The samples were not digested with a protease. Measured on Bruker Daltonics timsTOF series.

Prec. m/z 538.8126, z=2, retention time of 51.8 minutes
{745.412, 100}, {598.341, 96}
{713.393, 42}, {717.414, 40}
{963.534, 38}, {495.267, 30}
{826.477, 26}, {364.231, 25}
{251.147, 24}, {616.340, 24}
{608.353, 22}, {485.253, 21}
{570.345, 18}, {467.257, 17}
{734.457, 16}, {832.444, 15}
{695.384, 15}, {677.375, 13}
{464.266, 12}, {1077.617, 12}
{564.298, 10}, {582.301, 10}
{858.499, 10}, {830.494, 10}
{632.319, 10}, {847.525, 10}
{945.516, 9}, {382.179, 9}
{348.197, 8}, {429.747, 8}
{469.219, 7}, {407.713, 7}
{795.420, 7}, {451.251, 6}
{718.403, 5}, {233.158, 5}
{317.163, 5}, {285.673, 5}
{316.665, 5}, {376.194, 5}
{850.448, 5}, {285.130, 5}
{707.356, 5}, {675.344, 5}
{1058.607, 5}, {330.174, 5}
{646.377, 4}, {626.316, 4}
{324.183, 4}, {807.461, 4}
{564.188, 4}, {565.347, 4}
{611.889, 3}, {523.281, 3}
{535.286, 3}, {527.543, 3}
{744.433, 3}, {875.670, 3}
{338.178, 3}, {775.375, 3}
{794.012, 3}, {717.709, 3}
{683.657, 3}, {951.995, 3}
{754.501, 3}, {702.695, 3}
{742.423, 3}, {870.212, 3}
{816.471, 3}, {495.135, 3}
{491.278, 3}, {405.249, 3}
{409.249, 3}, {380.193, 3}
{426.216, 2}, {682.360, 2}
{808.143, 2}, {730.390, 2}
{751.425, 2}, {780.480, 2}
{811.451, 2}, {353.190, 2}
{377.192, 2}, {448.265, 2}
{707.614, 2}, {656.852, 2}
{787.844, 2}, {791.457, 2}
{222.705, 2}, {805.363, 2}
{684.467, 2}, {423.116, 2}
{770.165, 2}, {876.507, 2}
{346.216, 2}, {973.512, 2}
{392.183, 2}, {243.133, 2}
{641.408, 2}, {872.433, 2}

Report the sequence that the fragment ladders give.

The precursor appears at m/z 538.8126 with charge 2+; its neutral mass is 1075.611 Da.

Beginning at water plus a proton (19.018), read the y ions from the C-terminus:
y ion 616.340: +597.322 = an unread stretch
y ion 713.393: +97.053 = P
y ion 826.477: +113.084 = L/I
y ion 963.534: +137.057 = H
Intact peptide (MH+) less the final y ion: 113.08 = L/I

b ions read from the N-terminal end; the starting point is a proton (1.007):
b2 251.147: +250.140 = a gap that could be H + L/I
b3 364.231: +113.084 = L/I
b5 598.341: +234.110 = a gap that could be A + Y, or F + S, or H + P
b6 745.412: +147.071 = F
b7 858.499: +113.087 = L/I
b8 945.516: +87.017 = S
MH+ less water exceeds the last b ion by 113.09, corresponding to L/I

Across the two ladders, b 598.341 to the complement of y 616.340: 137.06 = H

With a calculated mass of 1075.618 Da, IHLPHFISL is the matched peptide. These steps cannot tell L from I.

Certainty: near certain, 99%
Annotation:
m/z 616.340: y(5)
m/z 713.393: y(6) +P
m/z 826.477: y(7) +L
m/z 963.534: y(8) +H
m/z 251.147: b(2) +IH
m/z 364.231: b(3) +L
m/z 598.341: b(5) +PH
m/z 745.412: b(6) +F
m/z 858.499: b(7) +I
m/z 429.747: b(7)²⁺
m/z 945.516: b(8) +S
m/z 695.384: y(6)-H2O
m/z 348.197: y(6)-H2O²⁺
m/z 346.216: b(3)-H2O
m/z 464.266: b(8)-H2O²⁺
m/z 570.345: a(5)
m/z 717.414: a(6)
m/z 830.494: a(7)
m/z 285.130: internal-HF
m/z 382.179: internal-PHF
m/z 485.253: internal-HLPH
m/z 495.267: internal-LPHF
m/z 582.301: internal-PHFIS